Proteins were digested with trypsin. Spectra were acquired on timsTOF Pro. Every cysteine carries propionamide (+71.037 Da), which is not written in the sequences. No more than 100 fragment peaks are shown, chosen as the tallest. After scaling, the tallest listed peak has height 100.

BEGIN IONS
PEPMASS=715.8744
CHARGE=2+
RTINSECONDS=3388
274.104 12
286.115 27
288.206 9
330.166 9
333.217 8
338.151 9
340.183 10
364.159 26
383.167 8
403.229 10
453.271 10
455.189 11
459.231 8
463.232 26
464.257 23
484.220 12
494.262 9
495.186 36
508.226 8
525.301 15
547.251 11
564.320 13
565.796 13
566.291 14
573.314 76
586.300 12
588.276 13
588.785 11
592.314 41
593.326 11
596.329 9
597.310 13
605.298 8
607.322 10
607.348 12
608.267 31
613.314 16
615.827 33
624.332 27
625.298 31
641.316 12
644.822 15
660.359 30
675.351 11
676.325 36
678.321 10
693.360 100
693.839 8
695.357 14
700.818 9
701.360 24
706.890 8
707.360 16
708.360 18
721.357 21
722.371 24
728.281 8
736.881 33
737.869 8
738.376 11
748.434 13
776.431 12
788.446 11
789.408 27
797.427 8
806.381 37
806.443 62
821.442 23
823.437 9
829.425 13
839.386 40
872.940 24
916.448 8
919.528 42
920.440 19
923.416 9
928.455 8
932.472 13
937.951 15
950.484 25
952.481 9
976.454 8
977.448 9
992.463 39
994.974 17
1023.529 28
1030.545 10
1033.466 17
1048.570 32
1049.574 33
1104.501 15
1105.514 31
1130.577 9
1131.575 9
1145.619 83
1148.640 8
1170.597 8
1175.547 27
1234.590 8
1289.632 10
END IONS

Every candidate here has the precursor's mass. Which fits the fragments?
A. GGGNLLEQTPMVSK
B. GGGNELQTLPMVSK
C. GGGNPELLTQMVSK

GGGNPELLTQMVSK, candidate C. Totals of matched b and y ions: 6 for A, 5 for B and 13 for C.

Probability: 0.99
Fragment ions: 333.217 y3; 464.257 y4; 592.314 y5; 693.360 y6; 806.443 y7; 919.528 y8; 1048.570 y9; 1145.619 y10; 573.314 y10(2+); 286.115 b4; 383.167 b5; 625.298 b7; 738.376 b8; 675.351 y6-H2O; 676.325 y6-NH3; 789.408 y7-NH3; 495.186 b6-NH3; 608.267 b7-NH3; 721.357 b8-NH3; 707.360 p-NH3(2+); 453.271 int(PELL); 1049.574 y9 M+1